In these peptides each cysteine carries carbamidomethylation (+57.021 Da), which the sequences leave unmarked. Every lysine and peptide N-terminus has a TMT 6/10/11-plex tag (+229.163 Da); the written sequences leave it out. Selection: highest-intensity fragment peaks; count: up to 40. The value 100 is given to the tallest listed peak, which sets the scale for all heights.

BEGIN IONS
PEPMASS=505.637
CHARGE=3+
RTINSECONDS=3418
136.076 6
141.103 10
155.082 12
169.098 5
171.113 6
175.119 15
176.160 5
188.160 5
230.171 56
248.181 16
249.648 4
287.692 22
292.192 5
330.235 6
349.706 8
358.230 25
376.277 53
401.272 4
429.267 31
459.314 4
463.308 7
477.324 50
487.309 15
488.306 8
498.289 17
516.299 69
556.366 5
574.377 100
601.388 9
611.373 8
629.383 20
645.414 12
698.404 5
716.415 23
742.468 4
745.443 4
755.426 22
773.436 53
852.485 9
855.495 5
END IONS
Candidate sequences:
* QASISGPAPTK, 0.99
Calculated monoisotopic mass: 1513.8870 Da
Backbone bonds with an ion: 10 of 10
Source protein: Synapsin-1 (Syn1, O88935)
Location: 566-576
Species: Mus musculus
Neutral mass: 1513.889 Da
Peak identities:
376.277  y1+ +K
477.324  y2+ +T
574.377  y3+ +P
287.692  y3++
645.414  y4+ +A
742.468  y5+ +P
358.230  b1+ +Q
429.267  b2+ +A
516.299  b3+ +S
629.383  b4+ +I
716.415  b5+ +S
773.436  b6+ +G
459.314  y2-H2O+
556.366  y3-H2O+
498.289  b3-H2O+
611.373  b4-H2O+
698.404  b5-H2O+
755.426  b6-H2O+
852.485  b7-H2O+
330.235  a1+
401.272  a2+
488.306  a3+
601.388  a4+
745.443  a6+
141.103  internal-PA-CO
155.082  internal-GP
169.098  internal-PA
230.171  cleaved tag

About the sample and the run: The sample material stems from Mus musculus. Sample conditions: material: spinal cord, Triton X-100 insoluble fraction; extract: 0.5% Triton X-100 insoluble fraction. Proteolysis: trypsin. Spectra were acquired on Orbitrap Fusion Lumos.